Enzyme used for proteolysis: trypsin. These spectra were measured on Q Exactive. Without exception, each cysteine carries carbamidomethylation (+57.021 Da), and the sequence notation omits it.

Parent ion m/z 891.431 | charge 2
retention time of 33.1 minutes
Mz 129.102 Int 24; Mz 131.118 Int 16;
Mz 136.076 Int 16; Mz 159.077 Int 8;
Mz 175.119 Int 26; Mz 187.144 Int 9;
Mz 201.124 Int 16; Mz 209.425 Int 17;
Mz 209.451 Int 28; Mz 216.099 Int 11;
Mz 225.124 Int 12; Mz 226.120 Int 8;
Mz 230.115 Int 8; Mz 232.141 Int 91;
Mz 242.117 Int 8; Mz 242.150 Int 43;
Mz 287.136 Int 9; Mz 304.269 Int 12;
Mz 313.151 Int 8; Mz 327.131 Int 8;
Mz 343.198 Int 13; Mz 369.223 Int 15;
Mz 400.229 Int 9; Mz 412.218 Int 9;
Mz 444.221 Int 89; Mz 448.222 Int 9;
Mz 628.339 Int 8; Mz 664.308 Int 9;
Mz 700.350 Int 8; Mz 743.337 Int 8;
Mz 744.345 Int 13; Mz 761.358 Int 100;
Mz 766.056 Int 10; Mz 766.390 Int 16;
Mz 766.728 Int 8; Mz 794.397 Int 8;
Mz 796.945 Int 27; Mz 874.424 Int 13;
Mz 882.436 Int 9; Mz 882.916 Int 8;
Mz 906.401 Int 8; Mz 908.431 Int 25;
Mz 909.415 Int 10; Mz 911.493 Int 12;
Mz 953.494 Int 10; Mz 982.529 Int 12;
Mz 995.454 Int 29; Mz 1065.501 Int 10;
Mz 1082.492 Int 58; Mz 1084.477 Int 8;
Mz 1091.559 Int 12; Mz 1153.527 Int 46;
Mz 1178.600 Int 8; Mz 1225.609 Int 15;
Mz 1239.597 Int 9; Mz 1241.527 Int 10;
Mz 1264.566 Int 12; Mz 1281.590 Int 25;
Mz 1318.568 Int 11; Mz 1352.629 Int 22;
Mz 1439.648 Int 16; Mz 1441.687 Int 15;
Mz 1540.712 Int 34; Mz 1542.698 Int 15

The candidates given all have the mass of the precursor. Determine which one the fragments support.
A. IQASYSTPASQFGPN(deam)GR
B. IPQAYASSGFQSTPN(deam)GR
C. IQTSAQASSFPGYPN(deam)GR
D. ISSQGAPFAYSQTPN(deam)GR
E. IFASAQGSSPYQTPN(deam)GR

C, IQTSAQASSFPGYPN(deam)GR.

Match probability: 99%
Assigned peaks:
mz,ion
136.076,imm(Y)
159.077,int. SA
175.119,y1
225.124,b2-NH3
230.115,int. QT
232.141,y2
242.150,b2
287.136,int. SAQ
343.198,b3
412.218,b4-H2O
444.221,y4
664.308,y6
761.358,y7
874.424,b9
882.916,precursor-NH3^2
908.431,y8
995.454,y9
1082.492,y10
1153.527,y11
1264.566,y12-NH3
1281.590,y12
1352.629,y13
1439.648,y14
1540.712,y15